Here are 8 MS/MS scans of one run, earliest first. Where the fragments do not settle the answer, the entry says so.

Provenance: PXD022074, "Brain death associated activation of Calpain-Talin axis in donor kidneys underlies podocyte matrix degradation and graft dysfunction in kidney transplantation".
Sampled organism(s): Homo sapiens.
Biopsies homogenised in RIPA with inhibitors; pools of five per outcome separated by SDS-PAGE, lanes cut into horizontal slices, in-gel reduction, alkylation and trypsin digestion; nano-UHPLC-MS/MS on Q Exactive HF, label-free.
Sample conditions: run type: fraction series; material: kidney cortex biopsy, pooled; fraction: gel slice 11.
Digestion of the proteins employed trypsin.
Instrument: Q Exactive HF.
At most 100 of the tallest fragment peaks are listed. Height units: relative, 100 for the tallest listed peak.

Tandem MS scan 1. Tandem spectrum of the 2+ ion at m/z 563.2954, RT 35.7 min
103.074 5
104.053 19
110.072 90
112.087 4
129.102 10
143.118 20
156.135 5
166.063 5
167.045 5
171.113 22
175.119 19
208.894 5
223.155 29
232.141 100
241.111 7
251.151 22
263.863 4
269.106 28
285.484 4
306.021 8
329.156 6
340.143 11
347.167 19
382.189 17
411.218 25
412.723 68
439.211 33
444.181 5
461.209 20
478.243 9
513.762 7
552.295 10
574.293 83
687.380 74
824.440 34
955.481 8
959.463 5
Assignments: 104.053 -> immonium M, 110.072 -> immonium H, 112.087 -> immonium R-NH3, 143.118 -> a2, 171.113 -> b2, 175.119 -> y1, 223.155 -> HI-CO internal, 232.141 -> y2, 241.111 -> MH-CO internal, 251.151 -> HI internal, 269.106 -> MH internal, 329.156 -> y3-H2O, 340.143 -> AMH internal, 347.167 -> y3, 382.189 -> MHI internal, 411.218 -> a4, 412.723 -> y7^2, 439.211 -> b4, 444.181 -> y4-NH3, 461.209 -> y4, 478.243 -> y8^2, 513.762 -> y9^2, 552.295 -> b5, 574.293 -> y5, 687.380 -> y6, 824.440 -> y7, 955.481 -> y8
Sequences that fit:
1. VAMHILNN[+0.9840]GR 0.99
Modifications: deamidation on N8
Intensity explained: 93%

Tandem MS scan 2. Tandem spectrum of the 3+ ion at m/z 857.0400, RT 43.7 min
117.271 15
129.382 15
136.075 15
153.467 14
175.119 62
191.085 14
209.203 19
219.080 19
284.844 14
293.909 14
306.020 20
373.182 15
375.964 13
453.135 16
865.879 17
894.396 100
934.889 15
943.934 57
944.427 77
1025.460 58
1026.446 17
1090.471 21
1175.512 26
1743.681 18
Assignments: 136.075 -> immonium Y, 175.119 -> y1, 191.085 -> a2, 219.080 -> b2, 373.182 -> SER internal, 865.879 -> y15^2, 894.396 -> y16^2, 943.934 -> y17^2, 944.427 -> y17^2 M+1, 1025.460 -> y18^2, 1175.512 -> y21^2
Sequences that fit:
1. M[+15.9949]AGNEYVGFSNATFQSERESGDR as its M+1 isotope 0.90
Modifications: oxidation on M1
Intensity explained: 68%

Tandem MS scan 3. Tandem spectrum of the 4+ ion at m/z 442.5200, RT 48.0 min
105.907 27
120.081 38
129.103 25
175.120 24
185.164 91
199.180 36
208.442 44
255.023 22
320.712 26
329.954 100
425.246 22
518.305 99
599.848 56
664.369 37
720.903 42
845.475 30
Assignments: 175.120 -> y1, 185.164 -> a2, 518.305 -> y5, 599.848 -> y12^2, 664.369 -> y13^2, 720.903 -> y14^2, 845.475 -> y8
Sequences that fit:
1. VLLLEAGPKDVLAGSKR as its M+1 isotope 0.90
Modifications: none
Intensity explained: 53%

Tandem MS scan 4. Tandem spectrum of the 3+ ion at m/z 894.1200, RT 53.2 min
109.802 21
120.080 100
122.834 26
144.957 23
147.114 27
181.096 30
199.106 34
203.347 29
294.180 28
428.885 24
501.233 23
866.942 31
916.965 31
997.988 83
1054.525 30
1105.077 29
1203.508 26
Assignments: 120.080 -> immonium F, 147.114 -> y1, 199.106 -> a2, 501.233 -> KENE internal, 866.942 -> y14^2, 1105.077 -> y18^2
Sequences that fit:
1. EPFPTIYVDSQKENERWNVISK as its M+1 isotope 0.60

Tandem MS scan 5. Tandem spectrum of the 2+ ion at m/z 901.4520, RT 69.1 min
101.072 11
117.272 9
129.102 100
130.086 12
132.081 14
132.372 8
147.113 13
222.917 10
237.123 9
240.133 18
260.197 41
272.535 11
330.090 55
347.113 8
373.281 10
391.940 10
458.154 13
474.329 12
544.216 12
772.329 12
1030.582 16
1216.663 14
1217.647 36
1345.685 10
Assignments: 101.072 -> immonium Q, 129.102 -> y1-H2O, 130.086 -> y1-NH3, 147.113 -> y1, 260.197 -> y2, 330.090 -> b2, 373.281 -> y3, 458.154 -> b3, 474.329 -> y4, 544.216 -> b8^2, 772.329 -> b5, 1030.582 -> y9, 1216.663 -> y10
Sequences that fit:
1. C[+39.9949]WQKWEDAQITLLK 0.75

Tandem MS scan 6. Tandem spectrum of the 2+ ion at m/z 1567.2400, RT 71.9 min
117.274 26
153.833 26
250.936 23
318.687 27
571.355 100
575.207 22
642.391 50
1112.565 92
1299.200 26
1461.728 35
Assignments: 571.355 -> y5, 642.391 -> y6, 1112.565 -> y10, 1461.728 -> y13
Sequences that fit:
1. LWMDDVNEQNPTDISYVYSGYAPLSVR as its M+1 isotope 0.55

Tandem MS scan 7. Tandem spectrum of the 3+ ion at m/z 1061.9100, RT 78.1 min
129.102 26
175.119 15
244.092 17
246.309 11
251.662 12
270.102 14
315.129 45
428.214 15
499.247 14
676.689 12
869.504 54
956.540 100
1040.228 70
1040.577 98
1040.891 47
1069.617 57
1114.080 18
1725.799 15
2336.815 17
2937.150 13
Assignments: 175.119 -> y1, 244.092 -> b2, 315.129 -> b3, 428.214 -> b4, 499.247 -> b5, 869.504 -> y7, 956.540 -> y8, 1069.617 -> y9, 1114.080 -> b20^2
Sequences that fit:
1. NEALAALLRDGETLEELM[+15.9949]KLSPEELLLR as its M+1 isotope 0.90
Modifications: oxidation on M18
Intensity explained: 50%

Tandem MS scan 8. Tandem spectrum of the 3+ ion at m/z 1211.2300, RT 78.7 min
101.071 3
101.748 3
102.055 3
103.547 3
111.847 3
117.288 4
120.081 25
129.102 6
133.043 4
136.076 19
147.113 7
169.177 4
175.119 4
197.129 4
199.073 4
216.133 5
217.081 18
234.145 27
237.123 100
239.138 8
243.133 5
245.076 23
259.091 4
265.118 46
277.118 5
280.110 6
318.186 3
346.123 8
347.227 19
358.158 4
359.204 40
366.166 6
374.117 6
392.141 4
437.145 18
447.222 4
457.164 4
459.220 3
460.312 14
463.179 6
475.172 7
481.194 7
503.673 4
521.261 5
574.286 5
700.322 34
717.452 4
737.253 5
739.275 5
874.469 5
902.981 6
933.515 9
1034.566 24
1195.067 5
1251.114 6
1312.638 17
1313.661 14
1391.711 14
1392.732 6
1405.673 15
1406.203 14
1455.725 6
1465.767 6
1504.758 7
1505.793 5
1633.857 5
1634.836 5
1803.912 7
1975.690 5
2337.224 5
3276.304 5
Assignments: 102.055 -> immonium E, 120.081 -> immonium F, 129.102 -> y1-H2O, 133.043 -> immonium C(cam), 136.076 -> immonium Y, 147.113 -> y1, 216.133 -> y2-H2O, 217.081 -> TD internal, 234.145 -> y2, 237.123 -> a2, 243.133 -> EL internal, 245.076 -> DE internal, 259.091 -> EE internal, 265.118 -> b2, 277.118 -> EF internal, 346.123 -> TDE internal, 347.227 -> y3, 358.158 -> DEL internal, 366.166 -> b3, 374.117 -> DEE internal, 437.145 -> C[+57.0215]FE internal, 447.222 -> EFGL internal, 460.312 -> y4, 463.179 -> b4-H2O, 481.194 -> b4, 717.452 -> y6, 739.275 -> b6, 933.515 -> y8, 1034.566 -> y9, 1391.711 -> y12, 1633.857 -> y14
Sequences that fit:
1. TYTDEEFDELC[+57.0215]FEFGLELDEITSEKEIISK as its M+2 isotope 0.90
Modifications: carbamidomethylation on C11
Intensity explained: 60%